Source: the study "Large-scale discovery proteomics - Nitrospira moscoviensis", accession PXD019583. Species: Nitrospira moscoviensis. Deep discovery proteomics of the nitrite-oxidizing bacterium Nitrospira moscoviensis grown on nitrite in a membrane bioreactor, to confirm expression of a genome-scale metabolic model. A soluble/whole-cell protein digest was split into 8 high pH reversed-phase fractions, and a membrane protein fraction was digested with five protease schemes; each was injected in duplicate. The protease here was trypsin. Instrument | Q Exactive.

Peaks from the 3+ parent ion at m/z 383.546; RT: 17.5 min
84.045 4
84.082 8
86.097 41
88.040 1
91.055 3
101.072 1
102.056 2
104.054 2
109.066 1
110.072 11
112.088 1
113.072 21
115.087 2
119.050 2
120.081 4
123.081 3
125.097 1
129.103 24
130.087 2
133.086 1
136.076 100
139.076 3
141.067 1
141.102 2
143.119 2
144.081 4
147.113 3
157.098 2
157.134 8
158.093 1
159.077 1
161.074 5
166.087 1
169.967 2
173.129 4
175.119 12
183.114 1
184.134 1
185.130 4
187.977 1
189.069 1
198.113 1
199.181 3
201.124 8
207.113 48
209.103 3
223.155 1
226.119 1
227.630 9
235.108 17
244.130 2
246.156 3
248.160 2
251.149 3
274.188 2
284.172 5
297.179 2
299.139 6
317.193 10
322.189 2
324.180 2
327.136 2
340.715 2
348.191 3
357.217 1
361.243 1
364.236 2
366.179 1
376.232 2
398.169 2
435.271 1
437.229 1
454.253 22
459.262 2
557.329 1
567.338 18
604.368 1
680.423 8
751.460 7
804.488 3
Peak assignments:
y1	175.119
y2	246.156
y3	317.193
y4	454.253
y4++	227.630
y5	567.338
y5++	284.172
y6	680.423
y6++	340.715
y7	751.460
y7++	376.232
b2	235.108
b3	398.169
y1-NH3	158.093
y4-NH3	437.229
a2	207.113
int. AI-CO	157.134
int. AI	185.130
int. HA	209.103
int. LH-CO	223.155
int. LH	251.149
int. YY-CO	299.139
int. LHA	322.189
int. YY	327.136
int. YAI	348.191
int. ILH	364.236
int. AILH	435.271
imm. L/I	86.097
imm. H	110.072
imm. R-NH3	112.088
imm. Y	136.076
Proposed sequence: AYYAILHAAR
Estimated probability: 99%
PTMs: none
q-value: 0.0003
Protein match: HEPN domain-containing protein (NITMOv2_0577, A0A0K2G7T1)
Residues: 40-49
Organism: Nitrospira moscoviensis
Neutral mass: 1147.616 Da